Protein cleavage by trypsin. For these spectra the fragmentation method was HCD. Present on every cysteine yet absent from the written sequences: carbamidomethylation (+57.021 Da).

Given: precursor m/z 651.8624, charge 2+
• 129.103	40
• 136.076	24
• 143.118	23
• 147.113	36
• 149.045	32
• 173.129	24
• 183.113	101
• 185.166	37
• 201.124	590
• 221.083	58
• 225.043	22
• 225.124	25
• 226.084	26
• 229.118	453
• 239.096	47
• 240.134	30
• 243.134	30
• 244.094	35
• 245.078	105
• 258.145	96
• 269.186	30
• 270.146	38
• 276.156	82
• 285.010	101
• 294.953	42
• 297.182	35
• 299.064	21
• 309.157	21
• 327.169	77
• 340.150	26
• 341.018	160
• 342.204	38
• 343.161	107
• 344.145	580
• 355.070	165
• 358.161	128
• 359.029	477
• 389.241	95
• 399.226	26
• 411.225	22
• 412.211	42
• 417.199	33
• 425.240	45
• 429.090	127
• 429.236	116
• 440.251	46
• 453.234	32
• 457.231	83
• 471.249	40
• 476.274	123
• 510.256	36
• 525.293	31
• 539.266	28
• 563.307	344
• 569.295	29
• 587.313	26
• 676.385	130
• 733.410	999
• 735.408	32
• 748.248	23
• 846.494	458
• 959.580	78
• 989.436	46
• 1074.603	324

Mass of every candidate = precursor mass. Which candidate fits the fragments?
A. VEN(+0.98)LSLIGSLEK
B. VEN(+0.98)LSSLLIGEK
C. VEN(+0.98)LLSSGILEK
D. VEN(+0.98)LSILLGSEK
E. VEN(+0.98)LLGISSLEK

Final answer: E, VEN(+0.98)LLGISSLEK. Tally of matched b and y ions: 10 for A, 8 for B, 10 for C, 8 for D and 13 for E.

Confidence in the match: very strong
Peak identities:
147.113 → y1
276.156 → y2
389.241 → y3
476.274 → y4
563.307 → y5
676.385 → y6
733.410 → y7
846.494 → y8
959.580 → y9
1074.603 → y10
229.118 → b2
344.145 → b3
457.231 → b4
129.103 → y1-H2O
258.145 → y2-H2O
201.124 → a2
429.236 → a4
225.124 → int. LE-H2O
243.134 → int. LE
245.078 → int. EN(+0.98)
340.150 → int. EN(+0.98)L-H2O
342.204 → int. N(+0.98)LL
358.161 → int. EN(+0.98)L
399.226 → int. N(+0.98)LLG
417.199 → int. SSLE
471.249 → int. EN(+0.98)LL